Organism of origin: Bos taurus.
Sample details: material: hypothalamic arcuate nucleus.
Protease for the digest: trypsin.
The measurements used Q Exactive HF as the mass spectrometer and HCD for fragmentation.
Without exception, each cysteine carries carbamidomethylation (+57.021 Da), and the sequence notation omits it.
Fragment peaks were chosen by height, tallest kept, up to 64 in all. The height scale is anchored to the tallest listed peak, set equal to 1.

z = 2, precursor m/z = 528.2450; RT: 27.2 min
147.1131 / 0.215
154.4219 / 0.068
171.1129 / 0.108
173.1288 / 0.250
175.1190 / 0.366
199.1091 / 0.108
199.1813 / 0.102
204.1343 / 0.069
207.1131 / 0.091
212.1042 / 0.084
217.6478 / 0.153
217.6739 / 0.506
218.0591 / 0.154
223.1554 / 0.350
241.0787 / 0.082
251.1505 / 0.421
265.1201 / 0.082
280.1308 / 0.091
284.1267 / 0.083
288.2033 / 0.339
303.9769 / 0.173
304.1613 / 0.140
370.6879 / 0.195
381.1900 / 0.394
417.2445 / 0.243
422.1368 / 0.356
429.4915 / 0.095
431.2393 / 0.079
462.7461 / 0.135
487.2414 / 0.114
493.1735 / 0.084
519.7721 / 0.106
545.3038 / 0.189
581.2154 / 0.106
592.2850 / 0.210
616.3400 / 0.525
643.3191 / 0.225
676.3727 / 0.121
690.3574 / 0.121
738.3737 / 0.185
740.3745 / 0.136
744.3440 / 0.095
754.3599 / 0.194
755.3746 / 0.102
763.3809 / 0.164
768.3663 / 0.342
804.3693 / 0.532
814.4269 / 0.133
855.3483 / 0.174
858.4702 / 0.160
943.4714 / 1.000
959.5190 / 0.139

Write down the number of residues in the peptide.
Its length is 8 residues.

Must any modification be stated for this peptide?
Yes - oxidation on M3.

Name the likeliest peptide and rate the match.
EYM[Oxidation]AQLER (0.99)

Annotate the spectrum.
y1	175.1190
y2	304.1613
y3	417.2445
y4	545.3038
y5	616.3400
y6	763.3809
b3-H2O	422.1368
b4-H2O	493.1735
a2	265.1201

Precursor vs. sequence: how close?
Calculated m/z 528.2449 implies an error of +0.1 ppm.

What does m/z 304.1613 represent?
The signal at m/z 304.1613 corresponds to y2, namely the last 2 residues (ER), charge 1+.